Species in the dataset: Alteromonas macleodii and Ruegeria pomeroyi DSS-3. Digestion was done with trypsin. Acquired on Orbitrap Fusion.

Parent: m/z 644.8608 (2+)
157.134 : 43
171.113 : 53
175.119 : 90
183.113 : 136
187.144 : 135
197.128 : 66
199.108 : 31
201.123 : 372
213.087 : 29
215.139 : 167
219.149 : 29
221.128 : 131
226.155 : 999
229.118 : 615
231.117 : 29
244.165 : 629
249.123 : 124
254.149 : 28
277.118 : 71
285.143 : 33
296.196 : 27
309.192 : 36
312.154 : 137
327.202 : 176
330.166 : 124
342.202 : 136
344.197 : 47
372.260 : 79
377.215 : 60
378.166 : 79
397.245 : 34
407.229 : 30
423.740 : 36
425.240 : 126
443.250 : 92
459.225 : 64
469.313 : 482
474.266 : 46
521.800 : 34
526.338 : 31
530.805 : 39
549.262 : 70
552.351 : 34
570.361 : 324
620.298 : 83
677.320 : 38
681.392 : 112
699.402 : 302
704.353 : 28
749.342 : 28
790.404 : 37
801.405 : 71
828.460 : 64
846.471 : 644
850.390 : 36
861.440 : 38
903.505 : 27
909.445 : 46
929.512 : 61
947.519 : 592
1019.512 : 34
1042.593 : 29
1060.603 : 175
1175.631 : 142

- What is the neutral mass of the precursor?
  1287.707 Da [(m/z − 1.00728) × 2].

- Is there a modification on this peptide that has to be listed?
  None.

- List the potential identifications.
  LDLTFETPKPK - 0.99

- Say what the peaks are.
  171.113 TP-CO internal | 187.144 LT-CO internal | 197.128 LT-H2O internal | 199.108 TP internal | 201.123 a2 | 215.139 LT internal | 221.128 TF-CO internal | 226.155 y2-H2O | 229.118 b2 | 244.165 y2 | 249.123 TF internal | 277.118 FE internal | 309.192 TPK-H2O internal | 312.154 DLT-H2O internal | 327.202 TPK internal | 330.166 DLT internal | 342.202 b3 | 372.260 y3 | 378.166 TFE internal | 423.740 y7^2 | 425.240 b4-H2O | 443.250 b4 | 469.313 y4 | 474.266 y8^2 | 521.800 y9-H2O^2 | 530.805 y9^2 | 552.351 y5-H2O | 570.361 y5 | 681.392 y6-H2O | 699.402 y6 | 828.460 y7-H2O | 846.471 y7 | 929.512 y8-H2O | 947.519 y8 | 1042.593 y9-H2O | 1060.603 y9 | 1175.631 y10
Another precursor seems to contribute: FVGPHEIEVATEAGDTTR (3+, m/z 643.65): 175.119 y1 | 377.215 y3 | 549.262 y5 | 620.298 y6 | 749.342 y7 | 850.390 y8 | 909.445 b8